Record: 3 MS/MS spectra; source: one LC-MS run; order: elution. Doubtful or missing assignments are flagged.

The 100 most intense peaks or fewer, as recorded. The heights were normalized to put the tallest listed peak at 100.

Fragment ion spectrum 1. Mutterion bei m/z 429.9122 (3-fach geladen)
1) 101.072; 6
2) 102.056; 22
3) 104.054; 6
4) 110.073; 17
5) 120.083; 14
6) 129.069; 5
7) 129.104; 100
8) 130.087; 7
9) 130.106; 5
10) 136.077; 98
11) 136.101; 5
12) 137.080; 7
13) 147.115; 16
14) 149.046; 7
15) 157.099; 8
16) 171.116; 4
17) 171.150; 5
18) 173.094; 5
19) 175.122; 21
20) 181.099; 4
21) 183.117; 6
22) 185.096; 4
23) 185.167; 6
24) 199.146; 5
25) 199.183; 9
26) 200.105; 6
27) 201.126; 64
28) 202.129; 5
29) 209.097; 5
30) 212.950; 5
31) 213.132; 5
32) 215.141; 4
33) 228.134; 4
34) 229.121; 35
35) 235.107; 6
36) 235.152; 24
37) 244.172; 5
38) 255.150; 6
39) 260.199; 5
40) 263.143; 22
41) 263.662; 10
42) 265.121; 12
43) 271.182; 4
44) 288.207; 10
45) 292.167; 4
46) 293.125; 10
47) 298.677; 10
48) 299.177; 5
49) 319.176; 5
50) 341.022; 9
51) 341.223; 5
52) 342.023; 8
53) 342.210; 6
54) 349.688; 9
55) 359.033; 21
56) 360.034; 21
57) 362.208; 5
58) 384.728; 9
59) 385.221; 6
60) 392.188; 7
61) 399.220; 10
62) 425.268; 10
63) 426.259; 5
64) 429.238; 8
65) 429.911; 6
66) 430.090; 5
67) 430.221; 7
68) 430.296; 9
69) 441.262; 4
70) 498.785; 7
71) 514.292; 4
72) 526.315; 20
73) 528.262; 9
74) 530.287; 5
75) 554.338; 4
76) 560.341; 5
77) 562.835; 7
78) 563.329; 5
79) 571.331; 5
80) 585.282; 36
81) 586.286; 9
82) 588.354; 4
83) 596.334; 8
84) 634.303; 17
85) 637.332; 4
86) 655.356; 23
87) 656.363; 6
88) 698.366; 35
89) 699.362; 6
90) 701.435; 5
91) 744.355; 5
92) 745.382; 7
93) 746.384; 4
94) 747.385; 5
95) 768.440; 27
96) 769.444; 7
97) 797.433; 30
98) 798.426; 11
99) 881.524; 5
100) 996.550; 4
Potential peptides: {"YKDILETHLR": "confident, 99%"}
Assigned peaks: 102.056 = immonium E; 110.073 = immonium H; 136.077 = immonium Y; 137.080 = immonium Y isotope; 175.122 = y1; 213.132 = y3^2; 255.150 = y4-NH3^2; 263.662 = y4^2; 271.182 = y2-NH3; 288.207 = y2; 292.167 = b2; 319.176 = y5-H2O^2; 384.728 = y6^2; 425.268 = y3; 429.911 = parent^3; 441.262 = y7^2; 498.785 = y8^2; 526.315 = y4; 562.835 = y9^2; 637.332 = y5-H2O; 655.356 = y5; 656.363 = y5 isotope; 745.382 = b6-NH3; 746.384 = b6-NH3 isotope; 768.440 = y6; 769.444 = y6 isotope; 881.524 = y7; 996.550 = y8

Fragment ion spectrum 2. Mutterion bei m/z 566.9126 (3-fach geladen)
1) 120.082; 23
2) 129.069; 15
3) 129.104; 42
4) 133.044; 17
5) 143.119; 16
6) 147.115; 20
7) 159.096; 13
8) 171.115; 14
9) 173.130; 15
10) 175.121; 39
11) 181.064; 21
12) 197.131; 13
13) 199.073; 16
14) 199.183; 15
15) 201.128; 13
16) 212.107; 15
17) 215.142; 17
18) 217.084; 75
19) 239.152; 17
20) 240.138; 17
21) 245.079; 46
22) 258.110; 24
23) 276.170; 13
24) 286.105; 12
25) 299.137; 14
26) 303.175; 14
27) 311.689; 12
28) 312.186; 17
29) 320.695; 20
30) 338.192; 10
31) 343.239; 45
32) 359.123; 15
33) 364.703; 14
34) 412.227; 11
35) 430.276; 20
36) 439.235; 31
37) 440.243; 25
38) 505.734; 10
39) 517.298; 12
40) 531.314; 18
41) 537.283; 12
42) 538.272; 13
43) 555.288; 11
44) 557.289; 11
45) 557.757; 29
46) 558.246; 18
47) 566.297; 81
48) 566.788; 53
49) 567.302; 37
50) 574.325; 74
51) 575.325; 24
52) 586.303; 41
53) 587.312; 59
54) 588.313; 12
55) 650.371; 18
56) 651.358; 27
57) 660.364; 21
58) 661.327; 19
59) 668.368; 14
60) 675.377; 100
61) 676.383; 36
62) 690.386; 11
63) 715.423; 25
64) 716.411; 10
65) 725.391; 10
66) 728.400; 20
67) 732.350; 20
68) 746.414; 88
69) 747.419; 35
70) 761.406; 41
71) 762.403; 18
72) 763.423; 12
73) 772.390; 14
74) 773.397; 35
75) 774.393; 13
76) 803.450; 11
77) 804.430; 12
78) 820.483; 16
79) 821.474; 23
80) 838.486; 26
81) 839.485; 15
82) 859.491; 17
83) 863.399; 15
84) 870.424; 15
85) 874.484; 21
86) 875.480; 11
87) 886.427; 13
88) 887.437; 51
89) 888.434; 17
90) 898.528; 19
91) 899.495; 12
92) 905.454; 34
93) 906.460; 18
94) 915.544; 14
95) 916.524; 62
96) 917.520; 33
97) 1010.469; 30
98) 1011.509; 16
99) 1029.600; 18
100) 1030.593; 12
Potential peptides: {"DEC(cam)GAGVFMASHFDR": "tentative, 55%", "none of these": "tentative, 45%"}
Assigned peaks: 120.082 = immonium F; 133.044 = immonium C(cam); 175.121 = y1; 217.084 = a2; 245.079 = b2; 505.734 = y8^2; 732.350 = y6; 863.399 = y7; 1010.469 = y8

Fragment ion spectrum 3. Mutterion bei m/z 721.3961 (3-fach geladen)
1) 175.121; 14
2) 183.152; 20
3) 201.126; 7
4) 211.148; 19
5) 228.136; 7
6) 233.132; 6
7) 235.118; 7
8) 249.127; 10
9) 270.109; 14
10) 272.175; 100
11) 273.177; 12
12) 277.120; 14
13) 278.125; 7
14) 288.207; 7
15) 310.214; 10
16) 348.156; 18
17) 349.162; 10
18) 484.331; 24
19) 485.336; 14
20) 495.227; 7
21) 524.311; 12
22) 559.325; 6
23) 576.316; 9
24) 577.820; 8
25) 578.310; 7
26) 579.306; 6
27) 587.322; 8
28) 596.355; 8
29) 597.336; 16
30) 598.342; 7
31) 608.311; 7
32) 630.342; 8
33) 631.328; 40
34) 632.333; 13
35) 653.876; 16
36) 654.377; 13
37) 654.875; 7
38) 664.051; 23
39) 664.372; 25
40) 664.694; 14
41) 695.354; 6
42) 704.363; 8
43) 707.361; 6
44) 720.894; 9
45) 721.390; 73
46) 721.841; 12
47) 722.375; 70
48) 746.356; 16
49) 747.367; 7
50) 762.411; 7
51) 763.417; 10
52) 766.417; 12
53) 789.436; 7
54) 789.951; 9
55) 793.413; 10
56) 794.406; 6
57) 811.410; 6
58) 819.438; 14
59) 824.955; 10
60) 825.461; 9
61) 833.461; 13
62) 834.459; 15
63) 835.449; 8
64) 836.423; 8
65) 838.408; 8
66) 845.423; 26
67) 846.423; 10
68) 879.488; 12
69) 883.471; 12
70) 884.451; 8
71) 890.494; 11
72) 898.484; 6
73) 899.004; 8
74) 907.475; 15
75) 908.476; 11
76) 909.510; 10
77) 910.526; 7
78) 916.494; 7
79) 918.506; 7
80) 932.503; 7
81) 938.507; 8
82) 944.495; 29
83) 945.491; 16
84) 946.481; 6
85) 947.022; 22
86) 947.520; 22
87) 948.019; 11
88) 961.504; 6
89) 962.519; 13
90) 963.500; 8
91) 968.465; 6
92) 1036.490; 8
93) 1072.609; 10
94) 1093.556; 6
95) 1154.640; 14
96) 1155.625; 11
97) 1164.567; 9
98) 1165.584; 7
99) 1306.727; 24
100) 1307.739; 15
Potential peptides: {"DGPPFATGLPHYGHILAGTIK": "fairly confident, 90%"}
Assigned peaks: 201.126 = y4-NH3^2; 270.109 = b3; 653.876 = y12^2; 654.377 = y12^2 isotope; 654.875 = y12^2 2nd isotope; 789.436 = y15^2; 824.955 = y16^2; 825.461 = y16^2 isotope; 838.408 = b9-H2O; 898.484 = y17^2; 938.507 = y18-NH3^2; 947.022 = y18^2; 947.520 = y18^2 isotope; 948.019 = y18^2 2nd isotope; 1072.609 = y10; 1306.727 = y12; 1307.739 = y12 isotope

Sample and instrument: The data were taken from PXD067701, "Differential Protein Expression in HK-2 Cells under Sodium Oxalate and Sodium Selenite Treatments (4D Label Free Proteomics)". The sample originates from Homo sapiens. Sample conditions: strain: HK-2; material: cells. Proteins were subjected to digestion with trypsin. Instrument: Q Exactive; fragmentation: HCD.